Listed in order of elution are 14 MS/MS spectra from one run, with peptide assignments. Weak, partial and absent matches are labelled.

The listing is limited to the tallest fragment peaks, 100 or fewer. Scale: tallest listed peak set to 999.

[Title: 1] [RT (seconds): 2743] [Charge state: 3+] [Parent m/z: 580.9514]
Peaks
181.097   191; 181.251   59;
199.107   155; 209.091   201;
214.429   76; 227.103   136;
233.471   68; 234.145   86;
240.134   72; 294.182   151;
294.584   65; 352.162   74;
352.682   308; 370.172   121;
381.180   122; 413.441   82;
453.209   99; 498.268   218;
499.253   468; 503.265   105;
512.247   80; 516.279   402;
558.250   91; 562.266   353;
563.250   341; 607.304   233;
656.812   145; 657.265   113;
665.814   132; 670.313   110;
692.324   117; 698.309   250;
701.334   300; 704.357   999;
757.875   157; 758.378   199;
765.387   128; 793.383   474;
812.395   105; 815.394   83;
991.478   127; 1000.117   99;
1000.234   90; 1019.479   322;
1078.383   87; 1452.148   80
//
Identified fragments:
y2: 234.145
y6: 607.304
y7: 704.357
y7²⁺: 352.682
y12²⁺: 665.814
y13²⁺: 701.334
y14²⁺: 757.875
b2: 227.103
y8-H2O: 815.394
y12-H2O²⁺: 656.812
y13-H2O²⁺: 692.324
b2-H2O: 209.091
b7-H2O: 793.383
b9-H2O: 1019.479
a2: 199.107
int. PGSQ: 370.172
int. REPE: 512.247
int. PGSQTS: 558.250
y14²⁺ iso1: 758.378
Top candidate: EPIADREPEPGSQTSK
Probability correct: 90%
Error: -0.1 ppm; Share of listed intensity explained: 51%; Order not shown by the fragments: E1-P2, D5-E9, G11-T14, S15-K16

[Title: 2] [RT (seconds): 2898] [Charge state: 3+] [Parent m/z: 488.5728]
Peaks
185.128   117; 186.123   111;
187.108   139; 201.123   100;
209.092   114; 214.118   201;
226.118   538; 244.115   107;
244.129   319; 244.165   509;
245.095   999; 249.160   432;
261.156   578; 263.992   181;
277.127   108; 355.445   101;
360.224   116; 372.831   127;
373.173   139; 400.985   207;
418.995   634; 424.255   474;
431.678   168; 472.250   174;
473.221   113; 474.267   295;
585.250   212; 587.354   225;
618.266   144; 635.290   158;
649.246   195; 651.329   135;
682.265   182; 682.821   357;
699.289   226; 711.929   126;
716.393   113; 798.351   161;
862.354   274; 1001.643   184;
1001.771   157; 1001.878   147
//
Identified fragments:
y2: 261.156
y3: 360.224
y4: 474.267
y5: 587.354
y6: 716.393
y11²⁺: 682.821
y2-NH3: 244.129
a2: 187.108
int. DKE: 373.173
Top candidate: VDKEEM[+15.9949]ELNVNK
Probability correct: 99%
Error: -0.5 ppm; Share of listed intensity explained: 23%; Order not shown by the fragments: D2-M6, N11-K12

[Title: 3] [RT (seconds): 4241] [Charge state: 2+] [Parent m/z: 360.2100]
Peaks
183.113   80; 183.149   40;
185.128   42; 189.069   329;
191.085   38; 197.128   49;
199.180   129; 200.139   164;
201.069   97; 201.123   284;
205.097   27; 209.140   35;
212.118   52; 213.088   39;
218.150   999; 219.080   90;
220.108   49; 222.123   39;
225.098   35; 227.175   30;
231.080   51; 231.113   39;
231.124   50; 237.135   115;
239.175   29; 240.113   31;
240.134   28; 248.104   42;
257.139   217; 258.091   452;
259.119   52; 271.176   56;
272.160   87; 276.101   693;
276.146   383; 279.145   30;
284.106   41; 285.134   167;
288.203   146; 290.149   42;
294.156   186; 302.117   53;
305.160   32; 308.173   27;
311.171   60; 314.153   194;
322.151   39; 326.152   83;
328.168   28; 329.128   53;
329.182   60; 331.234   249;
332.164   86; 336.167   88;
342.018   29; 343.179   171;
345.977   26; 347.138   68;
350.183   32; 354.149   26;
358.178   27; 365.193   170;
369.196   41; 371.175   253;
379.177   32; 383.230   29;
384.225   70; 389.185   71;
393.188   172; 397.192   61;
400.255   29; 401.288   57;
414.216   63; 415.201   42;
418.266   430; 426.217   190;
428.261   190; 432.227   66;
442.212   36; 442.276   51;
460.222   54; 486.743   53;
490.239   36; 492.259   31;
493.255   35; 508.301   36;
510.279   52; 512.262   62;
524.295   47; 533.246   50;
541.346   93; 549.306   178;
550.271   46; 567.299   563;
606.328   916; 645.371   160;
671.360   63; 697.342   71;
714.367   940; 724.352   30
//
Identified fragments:
y2: 218.150
y3: 331.234
y4: 418.266
y5: 549.306
y6: 606.328
b4: 389.185
y2-H2O: 200.139
y2-NH3: 201.123
y4-H2O: 400.255
b4-H2O: 371.175
int. GMS-H2O: 258.091
int. SLA: 272.160
int. GMS: 276.101
int. MSL-H2O: 314.153
int. MSL: 332.164
Top candidate: LGMSLAK
Probability correct: 99%
Error: +1.0 ppm; Share of listed intensity explained: 40%; Order not shown by the fragments: A6-K7

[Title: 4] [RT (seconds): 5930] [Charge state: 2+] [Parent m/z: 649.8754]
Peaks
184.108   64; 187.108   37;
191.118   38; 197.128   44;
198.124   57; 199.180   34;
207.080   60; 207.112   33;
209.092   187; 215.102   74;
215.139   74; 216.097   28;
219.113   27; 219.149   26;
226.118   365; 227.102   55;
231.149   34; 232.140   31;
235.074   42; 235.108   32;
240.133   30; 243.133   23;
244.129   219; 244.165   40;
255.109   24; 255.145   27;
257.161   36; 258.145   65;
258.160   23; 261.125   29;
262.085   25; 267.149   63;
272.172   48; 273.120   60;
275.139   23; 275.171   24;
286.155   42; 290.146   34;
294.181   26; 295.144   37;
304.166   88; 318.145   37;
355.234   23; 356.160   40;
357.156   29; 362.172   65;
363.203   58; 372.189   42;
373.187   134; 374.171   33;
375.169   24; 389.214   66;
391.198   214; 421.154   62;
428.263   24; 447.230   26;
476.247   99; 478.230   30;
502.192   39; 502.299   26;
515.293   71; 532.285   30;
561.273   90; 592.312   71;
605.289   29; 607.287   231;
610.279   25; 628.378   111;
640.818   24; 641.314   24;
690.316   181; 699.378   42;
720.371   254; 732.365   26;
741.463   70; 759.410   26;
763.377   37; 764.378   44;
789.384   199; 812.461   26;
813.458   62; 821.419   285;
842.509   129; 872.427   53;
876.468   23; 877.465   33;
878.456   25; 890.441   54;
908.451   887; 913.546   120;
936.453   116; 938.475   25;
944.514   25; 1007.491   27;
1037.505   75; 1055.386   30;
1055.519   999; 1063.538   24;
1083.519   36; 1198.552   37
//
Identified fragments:
y2: 272.172
y4: 428.263
y5: 515.293
y6: 628.378
y7: 741.463
y8: 842.509
y9: 913.546
b3: 258.145
y2-NH3: 255.145
b3-H2O: 240.133
Top candidate: LGSQATIISGVPR
Probability correct: 90%
Error: +0.7 ppm; Share of listed intensity explained: 9%; Order not shown by the fragments: L1-S3, G10-V11, P12-R13
Likely also present: DKFSTLMSVDR, 2+, precursor 649.82. Ions: b2 244.129, y2 290.146, y3 389.214, b3 391.198, y4 476.247, b4 478.230, y5 607.287, y6 720.371, y7 821.419, y8 908.451, y9 1055.519

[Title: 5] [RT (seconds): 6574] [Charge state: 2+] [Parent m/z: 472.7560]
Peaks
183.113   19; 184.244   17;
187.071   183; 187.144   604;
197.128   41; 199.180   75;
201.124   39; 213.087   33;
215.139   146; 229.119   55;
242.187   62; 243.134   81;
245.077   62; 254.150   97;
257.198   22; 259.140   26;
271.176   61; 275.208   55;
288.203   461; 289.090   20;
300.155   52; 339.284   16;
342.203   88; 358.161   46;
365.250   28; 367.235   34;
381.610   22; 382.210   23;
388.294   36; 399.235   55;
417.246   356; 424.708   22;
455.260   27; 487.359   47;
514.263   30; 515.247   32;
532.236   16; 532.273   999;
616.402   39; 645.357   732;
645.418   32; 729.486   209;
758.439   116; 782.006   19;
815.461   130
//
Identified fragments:
y2: 288.203
y3: 417.246
y4: 532.273
y5: 645.357
y6: 758.439
y7: 815.461
b2: 187.071
b3: 300.155
y2-NH3: 271.176
y3-H2O: 399.235
y4-H2O: 514.263
y4-NH3: 515.247
int. LD-CO: 201.124
int. EI-CO: 215.139
int. LD: 229.119
int. EI: 243.134
int. DE: 245.077
int. LLD: 342.203
int. LDE: 358.161
Top candidate: EGLLDEIR
Probability correct: 99%
Error: -0.0 ppm; Share of listed intensity explained: 69%; Order not shown by the fragments: I7-R8

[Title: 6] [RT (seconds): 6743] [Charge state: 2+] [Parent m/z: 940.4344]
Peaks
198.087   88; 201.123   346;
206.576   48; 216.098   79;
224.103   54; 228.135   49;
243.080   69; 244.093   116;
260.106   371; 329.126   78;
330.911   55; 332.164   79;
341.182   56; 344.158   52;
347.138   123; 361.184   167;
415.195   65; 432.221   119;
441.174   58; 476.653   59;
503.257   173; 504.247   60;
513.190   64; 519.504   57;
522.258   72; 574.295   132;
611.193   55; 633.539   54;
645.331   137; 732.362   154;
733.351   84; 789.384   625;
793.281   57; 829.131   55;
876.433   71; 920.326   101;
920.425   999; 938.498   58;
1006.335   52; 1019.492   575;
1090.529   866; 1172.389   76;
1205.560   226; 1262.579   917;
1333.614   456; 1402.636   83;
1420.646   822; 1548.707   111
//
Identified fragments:
y3: 361.184
y4: 432.221
y5: 503.257
y6: 574.295
y7: 645.331
y8: 732.362
y9: 789.384
y10: 920.425
y11: 1019.492
y12: 1090.529
y13: 1205.560
y14: 1262.579
y15: 1333.614
y16: 1420.646
y17: 1548.707
b2: 201.123
b3: 332.164
y3-NH3: 344.158
y4-NH3: 415.195
y16-H2O: 1402.636
int. QS-H2O: 198.087
int. QS: 216.098
int. AGD: 244.093
int. MQ: 260.106
int. MQS-H2O: 329.126
int. MQS: 347.138
Top candidate: SIMQSAGDAVMGSAAAAGER
Probability correct: 99%
Error: -1.1 ppm; Share of listed intensity explained: 85%; Order not shown by the fragments: S1-I2, G18-R20

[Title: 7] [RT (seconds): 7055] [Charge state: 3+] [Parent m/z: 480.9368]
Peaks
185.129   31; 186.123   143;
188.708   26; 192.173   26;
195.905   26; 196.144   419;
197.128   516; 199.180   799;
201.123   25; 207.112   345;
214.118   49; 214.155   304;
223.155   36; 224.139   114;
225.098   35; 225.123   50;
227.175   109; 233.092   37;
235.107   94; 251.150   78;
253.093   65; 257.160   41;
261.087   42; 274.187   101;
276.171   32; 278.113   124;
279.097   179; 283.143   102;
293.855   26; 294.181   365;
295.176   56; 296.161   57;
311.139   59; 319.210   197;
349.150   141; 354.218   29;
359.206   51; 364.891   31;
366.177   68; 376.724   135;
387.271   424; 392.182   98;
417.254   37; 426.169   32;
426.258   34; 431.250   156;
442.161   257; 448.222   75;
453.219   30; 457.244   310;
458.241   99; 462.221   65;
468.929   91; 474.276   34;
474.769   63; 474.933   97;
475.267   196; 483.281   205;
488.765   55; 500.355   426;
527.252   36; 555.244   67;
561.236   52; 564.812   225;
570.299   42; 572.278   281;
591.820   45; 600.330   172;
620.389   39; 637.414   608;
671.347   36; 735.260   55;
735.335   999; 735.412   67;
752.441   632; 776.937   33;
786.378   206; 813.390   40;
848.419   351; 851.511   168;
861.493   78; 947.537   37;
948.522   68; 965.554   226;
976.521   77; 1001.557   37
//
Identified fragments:
y2: 274.187
y3: 387.271
y4: 500.355
y5: 637.414
y5²⁺: 319.210
y6: 752.441
y6²⁺: 376.724
y7: 851.511
y7²⁺: 426.258
y8: 965.554
y8²⁺: 483.281
y9²⁺: 564.812
y10²⁺: 600.330
y2-NH3: 257.160
y5-NH3: 620.389
y6-NH3: 735.412
y7-H2O²⁺: 417.254
y8-H2O: 947.537
y8-NH3: 948.522
y8-H2O²⁺: 474.276
y8-NH3²⁺: 474.769
y10-NH3²⁺: 591.820
b2-H2O: 224.139
b2-NH3: 225.123
b3-H2O: 295.176
b3-NH3: 296.161
b4-H2O: 458.241
b5-H2O: 572.278
b6-H2O: 671.347
b7-H2O: 786.378
b8-H2O²⁺: 462.221
a2: 214.155
prec-H2O³⁺: 474.933
int. IA: 185.129
int. NV-CO: 186.123
int. LL-CO: 199.180
int. AY-CO: 207.112
int. NV: 214.118
int. HL-CO: 223.155
int. DH-CO: 225.098
int. LL: 227.175
int. AY: 235.107
int. HL: 251.150
int. DH: 253.093
int. YN: 278.113
int. AYN: 349.150
int. DHL: 366.177
int. AYNV: 448.222
Top candidate: QIAYNVDHLLVR
Probability correct: 99%
Error: +0.1 ppm; Share of listed intensity explained: 60%; Order not shown by the fragments: Q1-I2, V11-R12

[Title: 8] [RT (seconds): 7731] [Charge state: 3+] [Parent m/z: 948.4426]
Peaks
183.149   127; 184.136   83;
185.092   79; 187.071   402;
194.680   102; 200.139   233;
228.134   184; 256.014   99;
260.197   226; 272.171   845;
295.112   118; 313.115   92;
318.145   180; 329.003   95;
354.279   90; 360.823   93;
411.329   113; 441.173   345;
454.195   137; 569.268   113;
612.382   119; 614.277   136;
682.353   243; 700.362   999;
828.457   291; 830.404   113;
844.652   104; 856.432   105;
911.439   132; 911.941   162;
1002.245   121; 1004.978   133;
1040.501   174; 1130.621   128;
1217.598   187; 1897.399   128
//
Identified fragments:
y2: 260.197
y7: 700.362
y8: 828.457
y16²⁺: 911.439
b2: 187.071
y7-H2O: 682.353
b5-NH3: 454.195
int. PGGND: 441.173
y16²⁺ iso1: 911.941
Top candidate: GEIGNFM[+15.9949]AWYDYNHTTVKPGGNDIK
Probability correct: 60%
Runners-up: none of these 40%

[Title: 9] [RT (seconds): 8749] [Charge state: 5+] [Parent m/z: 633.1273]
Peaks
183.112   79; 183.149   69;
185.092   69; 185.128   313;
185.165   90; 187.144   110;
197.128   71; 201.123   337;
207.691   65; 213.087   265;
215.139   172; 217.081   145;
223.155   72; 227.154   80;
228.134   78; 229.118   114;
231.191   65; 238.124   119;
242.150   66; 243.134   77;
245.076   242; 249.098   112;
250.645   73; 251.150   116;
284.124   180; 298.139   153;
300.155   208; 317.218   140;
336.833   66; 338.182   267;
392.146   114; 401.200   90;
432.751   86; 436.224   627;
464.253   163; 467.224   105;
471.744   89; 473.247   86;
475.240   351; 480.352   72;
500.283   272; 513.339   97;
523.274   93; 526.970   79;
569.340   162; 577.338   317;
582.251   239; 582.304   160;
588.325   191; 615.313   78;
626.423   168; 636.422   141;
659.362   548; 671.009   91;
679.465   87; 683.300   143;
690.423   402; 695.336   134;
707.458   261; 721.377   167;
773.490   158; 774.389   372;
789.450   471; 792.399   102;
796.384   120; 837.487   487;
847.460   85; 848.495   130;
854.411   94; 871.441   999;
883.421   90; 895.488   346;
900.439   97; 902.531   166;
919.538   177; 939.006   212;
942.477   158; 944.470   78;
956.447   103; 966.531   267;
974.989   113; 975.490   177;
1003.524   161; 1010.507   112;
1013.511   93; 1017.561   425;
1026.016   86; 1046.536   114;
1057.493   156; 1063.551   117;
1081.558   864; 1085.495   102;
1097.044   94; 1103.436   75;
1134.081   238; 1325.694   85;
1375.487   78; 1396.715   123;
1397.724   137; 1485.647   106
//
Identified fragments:
y2: 338.182
y3: 475.240
y3²⁺: 238.124
y4: 588.325
y5: 659.362
y6: 774.389
y7: 871.441
y7²⁺: 436.224
y8: 942.477
y8²⁺: 471.744
y9: 1013.511
y14²⁺: 789.450
y16²⁺: 895.488
y17²⁺: 939.006
y18²⁺: 1003.524
y21²⁺: 1134.081
b2: 201.123
y7-NH3: 854.411
b2-H2O: 183.112
b3-H2O: 298.139
int. IGG: 228.134
int. APD: 284.124
int. SLEH: 467.224
Top candidate: VTDSLEHIGGFESPDVRPVLAAPDALHYR
Probability correct: 99%
Error: +1.9 ppm; Share of listed intensity explained: 35%; Order not shown by the fragments: V1-T2, D3-I8, G9-F11, P14-D15, V16-L20, Y28-R29
Likely also present: ALDEFIIM[+15.9949]GIK, 2+, precursor 633.34. Ions: b2 185.128, b3 300.155, y3 317.218, y4 464.253, y5 577.338, y6 690.423, y7 837.487, y8 966.531, y9 1081.558

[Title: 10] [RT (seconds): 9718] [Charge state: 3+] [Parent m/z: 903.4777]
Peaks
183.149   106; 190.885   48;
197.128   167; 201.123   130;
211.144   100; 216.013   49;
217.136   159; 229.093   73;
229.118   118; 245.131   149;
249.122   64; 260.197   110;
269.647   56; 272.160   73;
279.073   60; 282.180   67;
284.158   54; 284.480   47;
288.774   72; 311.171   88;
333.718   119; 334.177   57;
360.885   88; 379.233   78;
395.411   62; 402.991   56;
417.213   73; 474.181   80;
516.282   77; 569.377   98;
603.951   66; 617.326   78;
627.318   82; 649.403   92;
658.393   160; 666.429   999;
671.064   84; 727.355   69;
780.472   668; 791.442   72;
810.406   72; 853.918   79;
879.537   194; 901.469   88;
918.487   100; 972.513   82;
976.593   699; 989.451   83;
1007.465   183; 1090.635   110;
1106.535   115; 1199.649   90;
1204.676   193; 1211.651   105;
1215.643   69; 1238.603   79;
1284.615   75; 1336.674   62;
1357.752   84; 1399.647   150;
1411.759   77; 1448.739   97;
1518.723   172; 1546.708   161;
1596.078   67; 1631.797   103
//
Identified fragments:
y5: 569.377
y6: 666.429
y6²⁺: 333.718
y7: 780.472
y8: 879.537
y9: 976.593
y10: 1090.635
y11: 1204.676
b3: 334.177
b9: 1007.465
b10: 1106.535
y6-NH3: 649.403
y13-NH3: 1357.752
b4-H2O: 417.213
b5-H2O: 516.282
b6-H2O: 617.326
b9-H2O: 989.451
int. PV: 197.128
int. TV: 201.123
int. NN: 229.093
int. EV: 229.118
int. GIT: 272.160
int. PAI: 282.180
int. NPV: 311.171
int. PPAI: 379.233
int. TDQE: 474.181
Top candidate: YGITVTDQEVLDAVNNPVNPPAIIR
Probability correct: 90%
Error: -2.5 ppm; Share of listed intensity explained: 58%; Order not shown by the fragments: Y1-I3, T4-E9, L11-V14, P21-R25

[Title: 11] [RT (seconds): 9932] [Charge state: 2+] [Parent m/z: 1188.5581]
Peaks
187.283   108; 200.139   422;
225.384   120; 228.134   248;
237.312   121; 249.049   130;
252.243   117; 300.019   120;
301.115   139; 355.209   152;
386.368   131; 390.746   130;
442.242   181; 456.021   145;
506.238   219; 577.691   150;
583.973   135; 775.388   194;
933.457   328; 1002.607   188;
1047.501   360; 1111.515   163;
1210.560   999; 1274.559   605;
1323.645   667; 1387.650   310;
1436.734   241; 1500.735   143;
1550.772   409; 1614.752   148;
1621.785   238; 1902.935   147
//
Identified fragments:
y4: 506.238
y9: 1111.515
y10: 1274.559
y11: 1387.650
y12: 1500.735
y13: 1614.752
b2: 228.134
y3-CH4SO: 355.209
y4-CH4SO: 442.242
y6-CH4SO: 775.388
y8-CH4SO: 933.457
y9-CH4SO: 1047.501
y10-CH4SO: 1210.560
y11-CH4SO: 1323.645
y12-CH4SO: 1436.734
y13-CH4SO: 1550.772
a2: 200.139
int. GQD: 301.115
Top candidate: NIGQDYANLIYNGTWFSPM[+15.9949]R
Probability correct: 90%
Error: +0.5 ppm; Share of listed intensity explained: 75%; Order not shown by the fragments: N1-I2, G3-A7, N12-F16, S17-R20

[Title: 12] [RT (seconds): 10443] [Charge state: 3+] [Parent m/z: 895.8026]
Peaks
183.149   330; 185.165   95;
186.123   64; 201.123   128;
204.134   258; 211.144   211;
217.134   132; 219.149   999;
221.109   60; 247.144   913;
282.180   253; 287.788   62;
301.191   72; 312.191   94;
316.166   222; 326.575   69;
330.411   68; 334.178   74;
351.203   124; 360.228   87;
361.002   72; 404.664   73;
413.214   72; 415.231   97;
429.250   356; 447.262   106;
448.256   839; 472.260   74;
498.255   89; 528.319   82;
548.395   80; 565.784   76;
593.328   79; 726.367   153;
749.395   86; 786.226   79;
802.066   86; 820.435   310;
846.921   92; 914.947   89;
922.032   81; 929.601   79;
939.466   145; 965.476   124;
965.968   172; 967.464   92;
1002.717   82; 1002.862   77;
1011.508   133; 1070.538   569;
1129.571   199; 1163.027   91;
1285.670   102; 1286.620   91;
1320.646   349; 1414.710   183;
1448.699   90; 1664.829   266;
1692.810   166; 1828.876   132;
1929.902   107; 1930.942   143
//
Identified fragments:
y2: 204.134
y3: 351.203
y4: 448.256
y7: 749.395
y8: 820.435
y11: 1129.571
y12: 1285.670
y13: 1414.710
y17: 1828.876
y17²⁺: 914.947
y18²⁺: 965.476
y20²⁺: 1070.538
b2: 247.144
b3: 360.228
b4: 447.262
y2-H2O: 186.123
y3-NH3: 334.178
b4-H2O: 429.250
b5-H2O: 528.319
a2: 219.149
int. PL-CO: 183.149
int. LS: 201.123
int. PL: 211.144
int. PLT: 312.191
int. PLTGE: 498.255
Top candidate: FVLSVPLTGELDERPPDAGPFPFGK
Probability correct: 99%
Error: +0.4 ppm; Share of listed intensity explained: 61%; Order not shown by the fragments: F1-V2, P6-L7, G9-D12, P15-D17, G19-F21, G24-K25

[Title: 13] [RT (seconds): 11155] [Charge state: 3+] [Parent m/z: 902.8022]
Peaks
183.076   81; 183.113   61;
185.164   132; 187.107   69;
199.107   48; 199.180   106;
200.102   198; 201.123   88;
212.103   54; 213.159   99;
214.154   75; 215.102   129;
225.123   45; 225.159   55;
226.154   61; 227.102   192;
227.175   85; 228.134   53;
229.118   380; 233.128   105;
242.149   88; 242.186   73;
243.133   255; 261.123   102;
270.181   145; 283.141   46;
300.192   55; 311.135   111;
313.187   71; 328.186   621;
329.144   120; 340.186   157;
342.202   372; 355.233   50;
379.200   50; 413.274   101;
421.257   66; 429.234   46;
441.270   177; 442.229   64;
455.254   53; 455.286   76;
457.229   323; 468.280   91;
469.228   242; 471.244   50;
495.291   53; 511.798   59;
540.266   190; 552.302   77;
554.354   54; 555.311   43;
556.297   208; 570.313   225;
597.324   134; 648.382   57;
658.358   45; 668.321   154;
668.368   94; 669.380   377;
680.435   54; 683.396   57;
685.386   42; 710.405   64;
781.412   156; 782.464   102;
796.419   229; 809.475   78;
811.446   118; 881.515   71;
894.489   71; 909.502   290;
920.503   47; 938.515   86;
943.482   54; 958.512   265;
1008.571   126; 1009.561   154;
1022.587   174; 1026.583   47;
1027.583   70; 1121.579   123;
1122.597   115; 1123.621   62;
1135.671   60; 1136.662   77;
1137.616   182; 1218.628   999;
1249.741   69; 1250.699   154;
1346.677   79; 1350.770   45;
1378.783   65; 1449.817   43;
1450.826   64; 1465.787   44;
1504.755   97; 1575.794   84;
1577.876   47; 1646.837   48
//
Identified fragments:
y3: 421.257
y5: 648.382
y6: 811.446
y7: 958.512
y8: 1121.579
y9: 1218.628
y10: 1346.677
y12: 1504.755
y13: 1575.794
y14: 1646.837
b3: 270.181
y7-NH3²⁺: 471.244
b6-H2O: 495.291
b7-H2O: 658.358
b10-H2O: 943.482
a3: 242.186
Top candidate: GVLATAYLDGVAAGTQPYFYNLFVR
Probability correct: 90%
Error: -0.2 ppm; Share of listed intensity explained: 19%; Order not shown by the fragments: G1-L3, A4-V11, G14-T15, N21-L22, F23-R25

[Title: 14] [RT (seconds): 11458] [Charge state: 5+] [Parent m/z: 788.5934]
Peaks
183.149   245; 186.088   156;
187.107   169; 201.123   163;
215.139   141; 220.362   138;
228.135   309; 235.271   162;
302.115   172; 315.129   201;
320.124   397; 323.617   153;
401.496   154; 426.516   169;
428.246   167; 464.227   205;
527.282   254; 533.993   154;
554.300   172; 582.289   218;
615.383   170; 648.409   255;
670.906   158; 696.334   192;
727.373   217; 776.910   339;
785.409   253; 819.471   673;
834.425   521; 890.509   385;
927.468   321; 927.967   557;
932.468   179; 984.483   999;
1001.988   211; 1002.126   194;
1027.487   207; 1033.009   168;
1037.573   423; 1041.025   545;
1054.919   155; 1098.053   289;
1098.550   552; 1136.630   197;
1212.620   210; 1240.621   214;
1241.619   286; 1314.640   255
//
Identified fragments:
y4: 464.227
y7: 785.409
y8: 932.468
y12²⁺: 727.373
y13²⁺: 776.910
y14²⁺: 834.425
y15²⁺: 927.468
y16²⁺: 984.483
y17²⁺: 1041.025
y18²⁺: 1098.053
y21²⁺: 1240.621
b5: 527.282
b9: 1027.487
b6-NH3: 696.334
int. AEN: 315.129
int. FGD: 320.124
y15²⁺ iso1: 927.967
y18²⁺ iso1: 1098.550
Top candidate: VAENLWGQEVSVFGDLNLNWDVVREHFAHLMASR
Probability correct: 90%
Error: -0.4 ppm; Share of listed intensity explained: 49%; Order not shown by the fragments: V1-L5, W6-E9, V10-F13, G14-L16, V23-H26, A28-L30, M31-R34

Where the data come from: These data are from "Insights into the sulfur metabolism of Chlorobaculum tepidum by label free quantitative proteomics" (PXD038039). Source organism: Chlorobaculum tepidum TLS. The sample: material: whole cell lysate; time: 20 hours post incubation. Protease used: trypsin. Which fragmentation method? HCD.